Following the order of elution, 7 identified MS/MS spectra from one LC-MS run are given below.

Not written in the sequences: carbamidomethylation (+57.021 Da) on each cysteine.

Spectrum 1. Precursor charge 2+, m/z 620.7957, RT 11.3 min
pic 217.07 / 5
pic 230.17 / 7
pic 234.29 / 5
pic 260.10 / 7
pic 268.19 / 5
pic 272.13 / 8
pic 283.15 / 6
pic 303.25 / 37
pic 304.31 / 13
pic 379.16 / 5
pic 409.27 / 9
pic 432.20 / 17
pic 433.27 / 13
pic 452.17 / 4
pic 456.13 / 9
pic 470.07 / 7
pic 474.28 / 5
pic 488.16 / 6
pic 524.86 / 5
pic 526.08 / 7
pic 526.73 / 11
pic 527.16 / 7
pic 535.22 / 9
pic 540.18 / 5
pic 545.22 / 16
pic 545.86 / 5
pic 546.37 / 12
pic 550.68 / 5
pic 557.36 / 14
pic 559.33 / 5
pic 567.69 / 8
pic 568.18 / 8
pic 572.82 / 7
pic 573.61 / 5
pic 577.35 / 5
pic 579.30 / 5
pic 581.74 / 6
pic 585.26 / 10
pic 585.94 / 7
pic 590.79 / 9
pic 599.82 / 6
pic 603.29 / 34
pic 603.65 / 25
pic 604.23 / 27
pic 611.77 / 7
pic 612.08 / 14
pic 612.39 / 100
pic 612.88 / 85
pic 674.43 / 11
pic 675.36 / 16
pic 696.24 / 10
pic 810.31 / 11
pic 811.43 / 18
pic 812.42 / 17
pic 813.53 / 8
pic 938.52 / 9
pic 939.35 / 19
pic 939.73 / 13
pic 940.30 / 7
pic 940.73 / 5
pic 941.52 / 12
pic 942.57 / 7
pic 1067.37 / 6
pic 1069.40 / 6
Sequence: ATQEHEIEQR
Confidence: firm
Peak assignments:
pic 217.07 / 5 (?)
pic 230.17 / 7 (?)
pic 234.29 / 5 (?)
pic 260.10 / 7 (?)
pic 268.19 / 5 (?)
pic 272.13 / 8 (?)
pic 283.15 / 6 (b_3-H2O)
pic 303.25 / 37 (y_2)
pic 304.31 / 13 (?)
pic 379.16 / 5 (?)
pic 409.27 / 9 (?)
pic 432.20 / 17 (y_3)
pic 433.27 / 13 (?)
pic 452.17 / 4 (?)
pic 456.13 / 9 (?)
pic 470.07 / 7 (?)
pic 474.28 / 5 (?)
pic 488.16 / 6 (?)
pic 524.86 / 5 (?)
pic 526.08 / 7 (?)
pic 526.73 / 11 (?)
pic 527.16 / 7 (?)
pic 535.22 / 9 (?)
pic 540.18 / 5 (?)
pic 545.22 / 16 (y_4)
pic 545.86 / 5 (?)
pic 546.37 / 12 (?)
pic 550.68 / 5 (?)
pic 557.36 / 14 (?)
pic 559.33 / 5 (?)
pic 567.69 / 8 (?)
pic 568.18 / 8 (?)
pic 572.82 / 7 (?)
pic 573.61 / 5 (?)
pic 577.35 / 5 (?)
pic 579.30 / 5 (?)
pic 581.74 / 6 (?)
pic 585.26 / 10 (y_9++)
pic 585.94 / 7 (?)
pic 590.79 / 9 (?)
pic 599.82 / 6 (?)
pic 603.29 / 34 (?)
pic 603.65 / 25 (?)
pic 604.23 / 27 (?)
pic 611.77 / 7 (?)
pic 612.08 / 14 (parent-H2O++)
pic 612.39 / 100 (?)
pic 612.88 / 85 (?)
pic 674.43 / 11 (y_5)
pic 675.36 / 16 (?)
pic 696.24 / 10 (b_6)
pic 810.31 / 11 (?)
pic 811.43 / 18 (y_6)
pic 812.42 / 17 (?)
pic 813.53 / 8 (?)
pic 938.52 / 9 (b_8)
pic 939.35 / 19 (?)
pic 939.73 / 13 (?)
pic 940.30 / 7 (?)
pic 940.73 / 5 (?)
pic 941.52 / 12 (?)
pic 942.57 / 7 (?)
pic 1067.37 / 6 (?)
pic 1069.40 / 6 (?)

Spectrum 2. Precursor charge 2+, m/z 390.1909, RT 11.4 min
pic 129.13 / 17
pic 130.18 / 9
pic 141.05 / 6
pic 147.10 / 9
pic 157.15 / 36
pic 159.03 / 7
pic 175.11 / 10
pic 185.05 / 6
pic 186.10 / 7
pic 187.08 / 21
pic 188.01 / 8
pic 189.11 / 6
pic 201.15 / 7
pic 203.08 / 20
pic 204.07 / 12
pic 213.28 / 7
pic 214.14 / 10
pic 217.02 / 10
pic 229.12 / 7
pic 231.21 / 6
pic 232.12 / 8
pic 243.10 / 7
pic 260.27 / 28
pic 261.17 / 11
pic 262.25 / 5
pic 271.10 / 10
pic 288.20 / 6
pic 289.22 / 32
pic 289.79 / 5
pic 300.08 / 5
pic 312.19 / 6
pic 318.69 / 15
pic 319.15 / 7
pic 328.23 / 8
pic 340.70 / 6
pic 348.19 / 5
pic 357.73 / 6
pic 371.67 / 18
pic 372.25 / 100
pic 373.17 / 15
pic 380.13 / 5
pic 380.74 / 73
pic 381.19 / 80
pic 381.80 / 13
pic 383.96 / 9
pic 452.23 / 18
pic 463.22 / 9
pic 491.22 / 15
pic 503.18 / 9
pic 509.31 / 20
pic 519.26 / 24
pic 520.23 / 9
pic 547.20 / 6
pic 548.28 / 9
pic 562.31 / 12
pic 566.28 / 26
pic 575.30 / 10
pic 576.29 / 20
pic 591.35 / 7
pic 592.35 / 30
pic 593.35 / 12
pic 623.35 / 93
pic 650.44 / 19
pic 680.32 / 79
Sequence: VGGGGYGGR
Confidence: firm
Peak assignments:
pic 129.13 / 17 (a_2)
pic 130.18 / 9 (?)
pic 141.05 / 6 (?)
pic 147.10 / 9 (?)
pic 157.15 / 36 (b_2)
pic 159.03 / 7 (?)
pic 175.11 / 10 (y_1)
pic 185.05 / 6 (?)
pic 186.10 / 7 (a_3)
pic 187.08 / 21 (?)
pic 188.01 / 8 (?)
pic 189.11 / 6 (?)
pic 201.15 / 7 (?)
pic 203.08 / 20 (?)
pic 204.07 / 12 (?)
pic 213.28 / 7 (?)
pic 214.14 / 10 (b_3)
pic 217.02 / 10 (?)
pic 229.12 / 7 (?)
pic 231.21 / 6 (?)
pic 232.12 / 8 (y_2)
pic 243.10 / 7 (?)
pic 260.27 / 28 (?)
pic 261.17 / 11 (?)
pic 262.25 / 5 (?)
pic 271.10 / 10 (b_4 or y_3-H2O)
pic 288.20 / 6 (?)
pic 289.22 / 32 (y_3)
pic 289.79 / 5 (?)
pic 300.08 / 5 (?)
pic 312.19 / 6 (y_7++)
pic 318.69 / 15 (?)
pic 319.15 / 7 (?)
pic 328.23 / 8 (b_5)
pic 340.70 / 6 (y_8++)
pic 348.19 / 5 (?)
pic 357.73 / 6 (?)
pic 371.67 / 18 (?)
pic 372.25 / 100 (?)
pic 373.17 / 15 (?)
pic 380.13 / 5 (?)
pic 380.74 / 73 (?)
pic 381.19 / 80 (parent-H2O++)
pic 381.80 / 13 (?)
pic 383.96 / 9 (?)
pic 452.23 / 18 (y_4)
pic 463.22 / 9 (a_6)
pic 491.22 / 15 (b_6)
pic 503.18 / 9 (?)
pic 509.31 / 20 (y_5)
pic 519.26 / 24 (?)
pic 520.23 / 9 (?)
pic 547.20 / 6 (?)
pic 548.28 / 9 (b_7)
pic 562.31 / 12 (?)
pic 566.28 / 26 (y_6)
pic 575.30 / 10 (?)
pic 576.29 / 20 (?)
pic 591.35 / 7 (?)
pic 592.35 / 30 (?)
pic 593.35 / 12 (?)
pic 623.35 / 93 (y_7)
pic 650.44 / 19 (?)
pic 680.32 / 79 (y_8)

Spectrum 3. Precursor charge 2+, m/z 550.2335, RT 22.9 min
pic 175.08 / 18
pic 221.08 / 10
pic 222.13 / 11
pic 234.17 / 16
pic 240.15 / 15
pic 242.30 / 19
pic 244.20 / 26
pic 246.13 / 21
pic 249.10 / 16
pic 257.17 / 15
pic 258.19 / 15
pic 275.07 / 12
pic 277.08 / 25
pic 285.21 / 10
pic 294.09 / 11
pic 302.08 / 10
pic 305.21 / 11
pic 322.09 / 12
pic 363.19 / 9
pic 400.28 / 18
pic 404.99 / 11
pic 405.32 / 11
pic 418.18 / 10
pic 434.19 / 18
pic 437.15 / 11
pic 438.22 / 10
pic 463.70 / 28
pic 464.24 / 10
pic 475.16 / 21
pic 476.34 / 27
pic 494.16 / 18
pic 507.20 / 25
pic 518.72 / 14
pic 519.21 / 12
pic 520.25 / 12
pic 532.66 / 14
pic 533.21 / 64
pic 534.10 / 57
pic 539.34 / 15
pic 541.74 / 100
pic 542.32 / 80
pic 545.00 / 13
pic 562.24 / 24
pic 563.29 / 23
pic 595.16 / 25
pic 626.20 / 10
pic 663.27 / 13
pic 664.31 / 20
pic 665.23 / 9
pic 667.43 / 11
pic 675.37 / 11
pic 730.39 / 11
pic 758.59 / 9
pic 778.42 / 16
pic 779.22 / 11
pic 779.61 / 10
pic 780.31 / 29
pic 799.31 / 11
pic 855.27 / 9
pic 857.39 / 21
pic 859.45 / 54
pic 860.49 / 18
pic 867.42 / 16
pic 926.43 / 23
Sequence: SSFDTSGGDAR
Confidence: firm
Peak assignments:
pic 175.08 / 18 (b_2 or y_1)
pic 221.08 / 10 (?)
pic 222.13 / 11 (?)
pic 234.17 / 16 (?)
pic 240.15 / 15 (?)
pic 242.30 / 19 (?)
pic 244.20 / 26 (?)
pic 246.13 / 21 (y_2)
pic 249.10 / 16 (?)
pic 257.17 / 15 (?)
pic 258.19 / 15 (?)
pic 275.07 / 12 (?)
pic 277.08 / 25 (?)
pic 285.21 / 10 (?)
pic 294.09 / 11 (a_3)
pic 302.08 / 10 (?)
pic 305.21 / 11 (?)
pic 322.09 / 12 (b_3)
pic 363.19 / 9 (?)
pic 400.28 / 18 (?)
pic 404.99 / 11 (?)
pic 405.32 / 11 (?)
pic 418.18 / 10 (y_4)
pic 434.19 / 18 (?)
pic 437.15 / 11 (b_4)
pic 438.22 / 10 (?)
pic 463.70 / 28 (?)
pic 464.24 / 10 (?)
pic 475.16 / 21 (y_5)
pic 476.34 / 27 (?)
pic 494.16 / 18 (?)
pic 507.20 / 25 (?)
pic 518.72 / 14 (?)
pic 519.21 / 12 (?)
pic 520.25 / 12 (?)
pic 532.66 / 14 (?)
pic 533.21 / 64 (?)
pic 534.10 / 57 (?)
pic 539.34 / 15 (?)
pic 541.74 / 100 (?)
pic 542.32 / 80 (?)
pic 545.00 / 13 (?)
pic 562.24 / 24 (y_6)
pic 563.29 / 23 (?)
pic 595.16 / 25 (?)
pic 626.20 / 10 (?)
pic 663.27 / 13 (y_7)
pic 664.31 / 20 (?)
pic 665.23 / 9 (?)
pic 667.43 / 11 (?)
pic 675.37 / 11 (?)
pic 730.39 / 11 (?)
pic 758.59 / 9 (?)
pic 778.42 / 16 (y_8)
pic 779.22 / 11 (?)
pic 779.61 / 10 (?)
pic 780.31 / 29 (?)
pic 799.31 / 11 (?)
pic 855.27 / 9 (?)
pic 857.39 / 21 (?)
pic 859.45 / 54 (?)
pic 860.49 / 18 (?)
pic 867.42 / 16 (?)
pic 926.43 / 23 (?)

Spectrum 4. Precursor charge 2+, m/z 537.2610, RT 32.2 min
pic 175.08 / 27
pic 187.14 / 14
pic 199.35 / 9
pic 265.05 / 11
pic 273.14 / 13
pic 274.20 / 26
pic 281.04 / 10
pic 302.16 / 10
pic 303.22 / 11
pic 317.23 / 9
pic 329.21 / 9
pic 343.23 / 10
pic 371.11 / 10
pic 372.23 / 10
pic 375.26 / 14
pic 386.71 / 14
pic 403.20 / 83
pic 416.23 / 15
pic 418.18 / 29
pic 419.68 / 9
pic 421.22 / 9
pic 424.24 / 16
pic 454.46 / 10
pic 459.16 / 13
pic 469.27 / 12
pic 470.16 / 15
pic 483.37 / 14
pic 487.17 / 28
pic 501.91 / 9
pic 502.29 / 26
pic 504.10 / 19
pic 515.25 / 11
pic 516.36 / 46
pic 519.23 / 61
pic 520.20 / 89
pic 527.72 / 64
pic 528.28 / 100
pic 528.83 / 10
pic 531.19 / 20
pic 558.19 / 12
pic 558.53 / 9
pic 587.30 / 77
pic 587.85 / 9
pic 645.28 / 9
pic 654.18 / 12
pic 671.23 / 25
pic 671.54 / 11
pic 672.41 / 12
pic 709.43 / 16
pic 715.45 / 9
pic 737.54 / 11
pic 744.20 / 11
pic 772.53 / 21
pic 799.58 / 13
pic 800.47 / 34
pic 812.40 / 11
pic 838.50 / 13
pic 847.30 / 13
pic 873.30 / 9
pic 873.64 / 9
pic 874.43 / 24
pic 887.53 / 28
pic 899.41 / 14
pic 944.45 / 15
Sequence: GEDGQAIEVR
Confidence: firm
Peak assignments:
pic 175.08 / 27 (y_1)
pic 187.14 / 14 (b_2)
pic 199.35 / 9 (?)
pic 265.05 / 11 (?)
pic 273.14 / 13 (?)
pic 274.20 / 26 (y_2)
pic 281.04 / 10 (?)
pic 302.16 / 10 (b_3)
pic 303.22 / 11 (?)
pic 317.23 / 9 (?)
pic 329.21 / 9 (?)
pic 343.23 / 10 (?)
pic 371.11 / 10 (?)
pic 372.23 / 10 (?)
pic 375.26 / 14 (?)
pic 386.71 / 14 (y_7++)
pic 403.20 / 83 (y_3)
pic 416.23 / 15 (?)
pic 418.18 / 29 (?)
pic 419.68 / 9 (?)
pic 421.22 / 9 (?)
pic 424.24 / 16 (?)
pic 454.46 / 10 (?)
pic 459.16 / 13 (?)
pic 469.27 / 12 (b_5-H2O)
pic 470.16 / 15 (b_5-NH3)
pic 483.37 / 14 (?)
pic 487.17 / 28 (b_5)
pic 501.91 / 9 (?)
pic 502.29 / 26 (?)
pic 504.10 / 19 (?)
pic 515.25 / 11 (?)
pic 516.36 / 46 (y_4)
pic 519.23 / 61 (?)
pic 520.20 / 89 (?)
pic 527.72 / 64 (?)
pic 528.28 / 100 (parent-H2O++)
pic 528.83 / 10 (?)
pic 531.19 / 20 (?)
pic 558.19 / 12 (b_6)
pic 558.53 / 9 (?)
pic 587.30 / 77 (y_5)
pic 587.85 / 9 (?)
pic 645.28 / 9 (?)
pic 654.18 / 12 (?)
pic 671.23 / 25 (b_7)
pic 671.54 / 11 (?)
pic 672.41 / 12 (?)
pic 709.43 / 16 (?)
pic 715.45 / 9 (y_6)
pic 737.54 / 11 (?)
pic 744.20 / 11 (?)
pic 772.53 / 21 (y_7)
pic 799.58 / 13 (?)
pic 800.47 / 34 (b_8)
pic 812.40 / 11 (?)
pic 838.50 / 13 (?)
pic 847.30 / 13 (?)
pic 873.30 / 9 (?)
pic 873.64 / 9 (?)
pic 874.43 / 24 (?)
pic 887.53 / 28 (y_8)
pic 899.41 / 14 (b_9)
pic 944.45 / 15 (?)

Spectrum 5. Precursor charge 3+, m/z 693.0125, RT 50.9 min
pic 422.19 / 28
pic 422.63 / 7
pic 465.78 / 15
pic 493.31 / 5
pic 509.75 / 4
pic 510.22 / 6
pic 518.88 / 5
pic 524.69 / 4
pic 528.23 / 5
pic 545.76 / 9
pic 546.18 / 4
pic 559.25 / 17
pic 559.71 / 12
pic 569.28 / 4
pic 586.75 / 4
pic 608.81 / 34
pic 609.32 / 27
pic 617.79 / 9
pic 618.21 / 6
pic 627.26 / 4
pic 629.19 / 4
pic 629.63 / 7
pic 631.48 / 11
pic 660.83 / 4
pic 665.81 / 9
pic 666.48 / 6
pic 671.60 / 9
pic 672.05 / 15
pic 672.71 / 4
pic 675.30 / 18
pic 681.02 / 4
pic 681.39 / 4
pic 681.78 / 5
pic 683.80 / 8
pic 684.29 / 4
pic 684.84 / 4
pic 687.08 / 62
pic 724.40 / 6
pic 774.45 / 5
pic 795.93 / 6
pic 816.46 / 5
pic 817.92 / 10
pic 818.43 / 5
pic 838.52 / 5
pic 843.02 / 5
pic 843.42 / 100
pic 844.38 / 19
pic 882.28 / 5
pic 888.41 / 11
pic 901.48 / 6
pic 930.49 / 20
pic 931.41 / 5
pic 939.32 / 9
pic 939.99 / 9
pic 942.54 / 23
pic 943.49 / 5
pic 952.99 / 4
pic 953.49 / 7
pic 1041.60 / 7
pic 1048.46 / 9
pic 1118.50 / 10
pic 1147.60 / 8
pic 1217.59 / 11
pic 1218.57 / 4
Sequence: ATEGKDVDYLM[+15.9949]NPVQRPK
Confidence: good
Peak assignments:
pic 422.19 / 28 (?)
pic 422.63 / 7 (?)
pic 465.78 / 15 (?)
pic 493.31 / 5 (?)
pic 509.75 / 4 (?)
pic 510.22 / 6 (?)
pic 518.88 / 5 (?)
pic 524.69 / 4 (?)
pic 528.23 / 5 (y_4)
pic 545.76 / 9 (?)
pic 546.18 / 4 (?)
pic 559.25 / 17 (?)
pic 559.71 / 12 (?)
pic 569.28 / 4 (?)
pic 586.75 / 4 (?)
pic 608.81 / 34 (?)
pic 609.32 / 27 (y_5-H2O)
pic 617.79 / 9 (?)
pic 618.21 / 6 (?)
pic 627.26 / 4 (y_5)
pic 629.19 / 4 (?)
pic 629.63 / 7 (?)
pic 631.48 / 11 (y_10++)
pic 660.83 / 4 (?)
pic 665.81 / 9 (?)
pic 666.48 / 6 (?)
pic 671.60 / 9 (?)
pic 672.05 / 15 (?)
pic 672.71 / 4 (?)
pic 675.30 / 18 (?)
pic 681.02 / 4 (?)
pic 681.39 / 4 (?)
pic 681.78 / 5 (?)
pic 683.80 / 8 (?)
pic 684.29 / 4 (b_7-NH3)
pic 684.84 / 4 (?)
pic 687.08 / 62 (parent-H2O+++)
pic 724.40 / 6 (y_6)
pic 774.45 / 5 (?)
pic 795.93 / 6 (y_13++)
pic 816.46 / 5 (b_8)
pic 817.92 / 10 (?)
pic 818.43 / 5 (?)
pic 838.52 / 5 (y_7)
pic 843.02 / 5 (?)
pic 843.42 / 100 (?)
pic 844.38 / 19 (?)
pic 882.28 / 5 (?)
pic 888.41 / 11 (y_15++)
pic 901.48 / 6 (?)
pic 930.49 / 20 (?)
pic 931.41 / 5 (?)
pic 939.32 / 9 (?)
pic 939.99 / 9 (?)
pic 942.54 / 23 (?)
pic 943.49 / 5 (?)
pic 952.99 / 4 (y_16++)
pic 953.49 / 7 (?)
pic 1041.60 / 7 (?)
pic 1048.46 / 9 (?)
pic 1118.50 / 10 (?)
pic 1147.60 / 8 (?)
pic 1217.59 / 11 (?)
pic 1218.57 / 4 (?)

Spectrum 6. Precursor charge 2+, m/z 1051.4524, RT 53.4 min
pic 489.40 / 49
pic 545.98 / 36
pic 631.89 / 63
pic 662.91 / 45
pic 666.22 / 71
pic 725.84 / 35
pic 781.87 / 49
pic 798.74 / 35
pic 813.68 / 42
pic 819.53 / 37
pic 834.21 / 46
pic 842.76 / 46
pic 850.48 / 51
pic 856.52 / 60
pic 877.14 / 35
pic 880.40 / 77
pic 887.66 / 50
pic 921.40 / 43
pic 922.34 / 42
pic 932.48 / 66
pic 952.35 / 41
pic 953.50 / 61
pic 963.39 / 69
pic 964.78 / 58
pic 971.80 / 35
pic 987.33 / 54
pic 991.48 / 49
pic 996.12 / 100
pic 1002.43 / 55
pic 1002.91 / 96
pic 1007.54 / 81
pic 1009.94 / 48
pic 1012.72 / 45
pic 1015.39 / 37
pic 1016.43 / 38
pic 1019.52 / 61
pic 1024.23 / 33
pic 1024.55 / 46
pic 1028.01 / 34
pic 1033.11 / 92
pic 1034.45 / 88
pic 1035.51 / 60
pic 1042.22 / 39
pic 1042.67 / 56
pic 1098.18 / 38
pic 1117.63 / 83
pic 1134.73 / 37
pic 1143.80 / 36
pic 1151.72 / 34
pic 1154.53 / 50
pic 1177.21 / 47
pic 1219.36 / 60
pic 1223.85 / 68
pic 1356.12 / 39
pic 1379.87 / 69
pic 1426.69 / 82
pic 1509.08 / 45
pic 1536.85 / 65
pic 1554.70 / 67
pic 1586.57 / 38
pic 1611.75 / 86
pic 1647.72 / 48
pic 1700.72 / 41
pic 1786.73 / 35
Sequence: GETM[+15.9949]IQGETDGSSYNNGGLR
Confidence: good
Peak assignments:
pic 489.40 / 49 (?)
pic 545.98 / 36 (?)
pic 631.89 / 63 (?)
pic 662.91 / 45 (?)
pic 666.22 / 71 (?)
pic 725.84 / 35 (?)
pic 781.87 / 49 (?)
pic 798.74 / 35 (?)
pic 813.68 / 42 (?)
pic 819.53 / 37 (?)
pic 834.21 / 46 (?)
pic 842.76 / 46 (?)
pic 850.48 / 51 (?)
pic 856.52 / 60 (?)
pic 877.14 / 35 (?)
pic 880.40 / 77 (y_8)
pic 887.66 / 50 (?)
pic 921.40 / 43 (?)
pic 922.34 / 42 (?)
pic 932.48 / 66 (?)
pic 952.35 / 41 (?)
pic 953.50 / 61 (?)
pic 963.39 / 69 (b_9)
pic 964.78 / 58 (?)
pic 971.80 / 35 (?)
pic 987.33 / 54 (?)
pic 991.48 / 49 (?)
pic 996.12 / 100 (?)
pic 1002.43 / 55 (?)
pic 1002.91 / 96 (?)
pic 1007.54 / 81 (?)
pic 1009.94 / 48 (?)
pic 1012.72 / 45 (?)
pic 1015.39 / 37 (?)
pic 1016.43 / 38 (?)
pic 1019.52 / 61 (?)
pic 1024.23 / 33 (?)
pic 1024.55 / 46 (y_10)
pic 1028.01 / 34 (?)
pic 1033.11 / 92 (?)
pic 1034.45 / 88 (?)
pic 1035.51 / 60 (?)
pic 1042.22 / 39 (?)
pic 1042.67 / 56 (parent-H2O++)
pic 1098.18 / 38 (?)
pic 1117.63 / 83 (?)
pic 1134.73 / 37 (?)
pic 1143.80 / 36 (?)
pic 1151.72 / 34 (?)
pic 1154.53 / 50 (?)
pic 1177.21 / 47 (?)
pic 1219.36 / 60 (?)
pic 1223.85 / 68 (?)
pic 1356.12 / 39 (?)
pic 1379.87 / 69 (?)
pic 1426.69 / 82 (y_14)
pic 1509.08 / 45 (?)
pic 1536.85 / 65 (?)
pic 1554.70 / 67 (y_15)
pic 1586.57 / 38 (b_15)
pic 1611.75 / 86 (?)
pic 1647.72 / 48 (?)
pic 1700.72 / 41 (b_16)
pic 1786.73 / 35 (?)

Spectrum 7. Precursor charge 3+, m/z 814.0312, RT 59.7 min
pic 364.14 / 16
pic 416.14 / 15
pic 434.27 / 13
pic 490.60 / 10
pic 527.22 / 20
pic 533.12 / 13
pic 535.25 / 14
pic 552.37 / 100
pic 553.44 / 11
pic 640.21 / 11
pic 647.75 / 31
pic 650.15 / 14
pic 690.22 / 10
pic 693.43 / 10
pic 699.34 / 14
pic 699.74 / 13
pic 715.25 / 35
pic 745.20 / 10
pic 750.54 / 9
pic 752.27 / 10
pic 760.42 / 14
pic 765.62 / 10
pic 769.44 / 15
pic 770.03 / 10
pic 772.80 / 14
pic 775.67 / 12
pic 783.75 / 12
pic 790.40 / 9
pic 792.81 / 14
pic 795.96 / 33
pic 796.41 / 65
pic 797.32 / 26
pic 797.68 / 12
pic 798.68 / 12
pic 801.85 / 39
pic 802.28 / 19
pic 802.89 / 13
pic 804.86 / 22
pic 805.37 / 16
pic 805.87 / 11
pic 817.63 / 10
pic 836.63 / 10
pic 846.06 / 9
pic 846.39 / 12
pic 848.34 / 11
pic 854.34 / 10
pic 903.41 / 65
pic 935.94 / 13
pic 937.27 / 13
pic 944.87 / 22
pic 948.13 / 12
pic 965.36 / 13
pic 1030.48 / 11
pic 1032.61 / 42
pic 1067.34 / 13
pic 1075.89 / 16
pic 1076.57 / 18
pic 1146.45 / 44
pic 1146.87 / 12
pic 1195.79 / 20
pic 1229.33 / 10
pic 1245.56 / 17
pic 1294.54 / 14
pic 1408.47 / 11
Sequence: LVEEHNNETEVNESTYYVDR
Confidence: good
Peak assignments:
pic 364.14 / 16 (?)
pic 416.14 / 15 (?)
pic 434.27 / 13 (?)
pic 490.60 / 10 (?)
pic 527.22 / 20 (?)
pic 533.12 / 13 (?)
pic 535.25 / 14 (y_4-NH3)
pic 552.37 / 100 (y_4)
pic 553.44 / 11 (y_4 isotope)
pic 640.21 / 11 (?)
pic 647.75 / 31 (b_11++)
pic 650.15 / 14 (?)
pic 690.22 / 10 (?)
pic 693.43 / 10 (?)
pic 699.34 / 14 (?)
pic 699.74 / 13 (?)
pic 715.25 / 35 (y_5)
pic 745.20 / 10 (?)
pic 750.54 / 9 (?)
pic 752.27 / 10 (?)
pic 760.42 / 14 (b_13-H2O++)
pic 765.62 / 10 (?)
pic 769.44 / 15 (b_13++)
pic 770.03 / 10 (?)
pic 772.80 / 14 (?)
pic 775.67 / 12 (?)
pic 783.75 / 12 (?)
pic 790.40 / 9 (?)
pic 792.81 / 14 (?)
pic 795.96 / 33 (?)
pic 796.41 / 65 (?)
pic 797.32 / 26 (?)
pic 797.68 / 12 (?)
pic 798.68 / 12 (?)
pic 801.85 / 39 (?)
pic 802.28 / 19 (?)
pic 802.89 / 13 (?)
pic 804.86 / 22 (?)
pic 805.37 / 16 (?)
pic 805.87 / 11 (?)
pic 817.63 / 10 (?)
pic 836.63 / 10 (?)
pic 846.06 / 9 (?)
pic 846.39 / 12 (?)
pic 848.34 / 11 (?)
pic 854.34 / 10 (?)
pic 903.41 / 65 (y_7)
pic 935.94 / 13 (b_16-H2O++)
pic 937.27 / 13 (?)
pic 944.87 / 22 (b_16++)
pic 948.13 / 12 (?)
pic 965.36 / 13 (b_8)
pic 1030.48 / 11 (?)
pic 1032.61 / 42 (y_8)
pic 1067.34 / 13 (?)
pic 1075.89 / 16 (b_18++)
pic 1076.57 / 18 (?)
pic 1146.45 / 44 (y_9)
pic 1146.87 / 12 (?)
pic 1195.79 / 20 (?)
pic 1229.33 / 10 (?)
pic 1245.56 / 17 (y_10)
pic 1294.54 / 14 (b_11)
pic 1408.47 / 11 (b_12)

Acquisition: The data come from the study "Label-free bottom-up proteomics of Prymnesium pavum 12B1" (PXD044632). Sample source (organism): Prymnesium parvum. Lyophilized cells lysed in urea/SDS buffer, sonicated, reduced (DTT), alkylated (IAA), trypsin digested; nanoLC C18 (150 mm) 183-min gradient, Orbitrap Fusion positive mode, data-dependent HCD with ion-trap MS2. Digestion was done with trypsin. The mass spectrometer used was Orbitrap Fusion, with CID as the fragmentation method. The fragment scans are low resolution (about ±0.5 m/z).